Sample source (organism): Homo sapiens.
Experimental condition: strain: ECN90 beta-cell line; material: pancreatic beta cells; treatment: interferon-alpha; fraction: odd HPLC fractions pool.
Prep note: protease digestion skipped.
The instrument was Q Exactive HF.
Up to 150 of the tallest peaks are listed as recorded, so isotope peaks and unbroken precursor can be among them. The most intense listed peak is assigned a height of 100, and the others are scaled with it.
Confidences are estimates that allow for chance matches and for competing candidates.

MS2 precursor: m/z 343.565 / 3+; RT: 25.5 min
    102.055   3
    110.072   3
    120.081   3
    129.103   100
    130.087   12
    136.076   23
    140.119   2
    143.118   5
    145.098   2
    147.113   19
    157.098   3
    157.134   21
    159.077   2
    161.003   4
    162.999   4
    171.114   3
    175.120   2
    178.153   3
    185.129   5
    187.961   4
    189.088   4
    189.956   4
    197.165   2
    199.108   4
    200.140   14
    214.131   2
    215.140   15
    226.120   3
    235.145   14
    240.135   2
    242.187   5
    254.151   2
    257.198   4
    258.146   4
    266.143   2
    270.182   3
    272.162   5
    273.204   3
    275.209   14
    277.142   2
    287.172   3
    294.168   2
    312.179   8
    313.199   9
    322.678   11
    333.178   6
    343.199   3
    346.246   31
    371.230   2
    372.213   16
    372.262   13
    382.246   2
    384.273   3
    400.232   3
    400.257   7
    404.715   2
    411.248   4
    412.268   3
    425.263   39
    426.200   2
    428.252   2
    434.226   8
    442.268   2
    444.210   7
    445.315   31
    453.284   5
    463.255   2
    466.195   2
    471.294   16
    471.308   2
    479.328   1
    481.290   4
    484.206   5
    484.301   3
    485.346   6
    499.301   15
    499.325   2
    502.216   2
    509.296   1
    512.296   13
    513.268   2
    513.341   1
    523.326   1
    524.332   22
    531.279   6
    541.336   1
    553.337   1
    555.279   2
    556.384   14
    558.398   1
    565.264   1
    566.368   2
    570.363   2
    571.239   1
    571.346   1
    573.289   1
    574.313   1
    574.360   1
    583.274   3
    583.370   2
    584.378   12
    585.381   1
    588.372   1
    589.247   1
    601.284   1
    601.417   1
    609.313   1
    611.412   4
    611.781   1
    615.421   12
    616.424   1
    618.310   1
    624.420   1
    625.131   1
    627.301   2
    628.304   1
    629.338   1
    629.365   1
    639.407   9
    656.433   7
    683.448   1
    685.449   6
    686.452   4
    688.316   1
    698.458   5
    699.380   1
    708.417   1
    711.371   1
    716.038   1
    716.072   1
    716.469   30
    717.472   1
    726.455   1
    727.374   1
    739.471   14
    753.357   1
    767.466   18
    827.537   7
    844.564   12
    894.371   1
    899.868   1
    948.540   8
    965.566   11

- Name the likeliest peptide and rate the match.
  1. ALKTGIVAKK, 0.99

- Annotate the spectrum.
  129.103 y1-H2O+, 130.087 y1-NH3+, 147.113 y1+, 157.134 a2+, 185.129 b2+, 254.151 int(TGI-H2O), 257.198 y2-H2O+, 270.182 int(GIV), 272.162 int(TGI), 275.209 y2+, 287.172 int(KTG), 346.246 y3+, 371.230 int(TGIV), 400.257 int(LKTG), 445.315 y4+, 453.284 b5-H2O+, 471.294 b5+, 479.328 y9++, 556.384 a6+, 558.398 y5+, 566.368 b6-H2O+, 584.378 b6+, 585.381 b6+ 13C, 615.421 y6+, 616.424 y6+ 13C, 683.448 b7+, 698.458 y7-H2O+, 716.469 y7+, 717.472 y7+ 13C, 827.537 y8-NH3+, 844.564 y8+

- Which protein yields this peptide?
  Telomerase RNA component interacting RNase (TRIR, Q9BQ61), residues 126 to 135.

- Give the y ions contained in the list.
  y1, y2, y3, y4, y5, y6, y7, y8 and y9.

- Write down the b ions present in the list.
  b2, b5, b6 and b7.